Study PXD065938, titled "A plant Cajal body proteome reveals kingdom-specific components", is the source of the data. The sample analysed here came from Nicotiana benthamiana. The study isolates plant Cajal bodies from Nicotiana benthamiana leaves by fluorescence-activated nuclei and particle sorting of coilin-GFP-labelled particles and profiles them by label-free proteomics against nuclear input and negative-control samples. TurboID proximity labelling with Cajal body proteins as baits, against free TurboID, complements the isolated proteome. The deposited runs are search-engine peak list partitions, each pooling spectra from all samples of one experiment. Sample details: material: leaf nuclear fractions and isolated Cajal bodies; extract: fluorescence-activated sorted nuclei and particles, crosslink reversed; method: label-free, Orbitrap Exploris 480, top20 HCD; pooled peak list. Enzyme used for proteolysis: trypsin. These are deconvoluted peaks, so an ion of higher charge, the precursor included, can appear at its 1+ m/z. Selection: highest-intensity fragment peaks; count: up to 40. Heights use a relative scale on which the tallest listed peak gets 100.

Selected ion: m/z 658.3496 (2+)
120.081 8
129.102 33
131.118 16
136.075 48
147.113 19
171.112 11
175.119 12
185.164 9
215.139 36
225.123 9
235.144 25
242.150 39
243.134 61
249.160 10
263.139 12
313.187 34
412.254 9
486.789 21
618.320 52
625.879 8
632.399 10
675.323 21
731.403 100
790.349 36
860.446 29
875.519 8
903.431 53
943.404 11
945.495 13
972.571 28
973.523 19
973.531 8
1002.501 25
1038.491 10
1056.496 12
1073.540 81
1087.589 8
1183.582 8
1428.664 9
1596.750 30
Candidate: IQAVIDSGVC[Carbamidomethyl]PR as its M+1 isotope - very strong, 99%
Molecular formula: C55H95N17O18S; Bonds covered: 6 of 11
Fragment matches:
175.119,y1
675.323,y6
790.349,y7
903.431,y8
1002.501,y9
1073.540,y10
242.150,b2
313.187,b3
412.254,b4
1183.582,y11-H2O
225.123,b2-NH3